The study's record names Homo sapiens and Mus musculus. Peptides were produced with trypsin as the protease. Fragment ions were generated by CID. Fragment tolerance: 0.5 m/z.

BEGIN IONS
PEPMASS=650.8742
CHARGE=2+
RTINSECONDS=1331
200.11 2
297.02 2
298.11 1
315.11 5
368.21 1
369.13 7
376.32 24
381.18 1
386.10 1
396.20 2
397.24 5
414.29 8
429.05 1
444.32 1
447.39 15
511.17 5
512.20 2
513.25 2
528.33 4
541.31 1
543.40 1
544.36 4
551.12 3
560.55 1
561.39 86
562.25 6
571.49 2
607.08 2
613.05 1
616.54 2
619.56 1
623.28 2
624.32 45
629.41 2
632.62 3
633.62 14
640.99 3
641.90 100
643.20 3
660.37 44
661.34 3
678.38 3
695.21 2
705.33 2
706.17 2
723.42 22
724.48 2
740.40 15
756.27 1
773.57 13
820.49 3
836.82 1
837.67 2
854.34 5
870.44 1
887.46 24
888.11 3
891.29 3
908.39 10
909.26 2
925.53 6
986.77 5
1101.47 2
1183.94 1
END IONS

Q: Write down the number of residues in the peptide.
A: Length: 10 residues.

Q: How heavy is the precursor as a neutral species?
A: 1299.734 Da, which is the difference m/z − 1.00728 multiplied by 2.

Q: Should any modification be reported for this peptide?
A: Yes, this peptide carries a TMT 6/10/11-plex tag on K10.

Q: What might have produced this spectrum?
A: QADVNLVNAK(tmt) - 99%

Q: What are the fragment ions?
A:
- 641.90: precursor-H2O++
- 561.39: y3+
- 624.32: b6-NH3+
- 660.37: y4+
- 887.46: y6+
- 376.32: y1+
- 723.42: b7-NH3+
- 447.39: y2+
- 740.40: b7+
- 773.57: y5+
- 908.39: b9-NH3+
- 414.29: b4+
- 562.25: y3+ iso1
- 925.53: b9+
- 397.24: b4-NH3+
- 986.77: y7+
- 854.34: b8+
- 511.17: b5-NH3+
- 315.11: b3+
- 528.33: b5+
- 544.36: y3-NH3+
- 661.34: y4+ iso1
- 396.20: b4-H2O+
- 724.48: b7-NH3+ iso1
- 909.26: b9-NH3+ iso1

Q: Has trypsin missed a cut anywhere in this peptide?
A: No, none.

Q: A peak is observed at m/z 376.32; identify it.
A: The ion at m/z 376.32 is y1+, corresponding to the last residue (K), charge 1+.

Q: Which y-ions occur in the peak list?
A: y1, y2, y3, y4, y5, y6 and y7.

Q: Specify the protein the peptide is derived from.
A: D-3-phosphoglycerate dehydrogenase (PHGDH, O43175, Homo sapiens), residues 385 to 394 (shared; other genes: 1).